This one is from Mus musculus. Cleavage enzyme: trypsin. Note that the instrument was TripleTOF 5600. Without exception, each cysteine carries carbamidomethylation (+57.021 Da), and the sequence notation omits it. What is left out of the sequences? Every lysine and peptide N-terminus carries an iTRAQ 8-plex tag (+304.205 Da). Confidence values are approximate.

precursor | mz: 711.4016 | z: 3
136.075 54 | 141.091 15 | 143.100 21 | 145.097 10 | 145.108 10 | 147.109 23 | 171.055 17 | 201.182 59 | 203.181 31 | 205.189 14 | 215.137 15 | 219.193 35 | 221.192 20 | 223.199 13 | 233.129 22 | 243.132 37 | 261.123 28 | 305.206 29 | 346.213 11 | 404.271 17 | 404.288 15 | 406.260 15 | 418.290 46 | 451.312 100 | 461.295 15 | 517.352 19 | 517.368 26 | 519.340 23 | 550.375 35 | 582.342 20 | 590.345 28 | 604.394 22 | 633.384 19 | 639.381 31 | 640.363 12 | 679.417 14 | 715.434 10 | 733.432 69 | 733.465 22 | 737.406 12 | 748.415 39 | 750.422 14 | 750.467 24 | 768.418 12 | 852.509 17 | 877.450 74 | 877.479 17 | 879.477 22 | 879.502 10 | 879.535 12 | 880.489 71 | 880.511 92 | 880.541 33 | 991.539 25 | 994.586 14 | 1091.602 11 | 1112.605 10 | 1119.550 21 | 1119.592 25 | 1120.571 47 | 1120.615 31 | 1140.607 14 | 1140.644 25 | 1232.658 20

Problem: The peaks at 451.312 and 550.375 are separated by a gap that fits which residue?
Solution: The match is valine (V): gap 99.063, residue mass 99.068.

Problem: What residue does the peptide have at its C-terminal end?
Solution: Lysine, written K.

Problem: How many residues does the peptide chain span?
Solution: Peptide length = 13 residues.

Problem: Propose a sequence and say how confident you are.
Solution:
1) LVSEFPYIEAEVK | 0.99

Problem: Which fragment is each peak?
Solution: immonium Y 136.075, b1 418.290, y1 451.312, b2 517.368, y2 550.375, b3 604.394, y3 679.417, b4-H2O 715.434, b4 733.432, y4 750.467, a5 852.509, y5 879.502, b5 880.511, b7 1140.607

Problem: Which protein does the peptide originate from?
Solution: Glycerol-3-phosphate dehydrogenase, mitochondrial (Gpd2, Q64521), residues 526 to 538.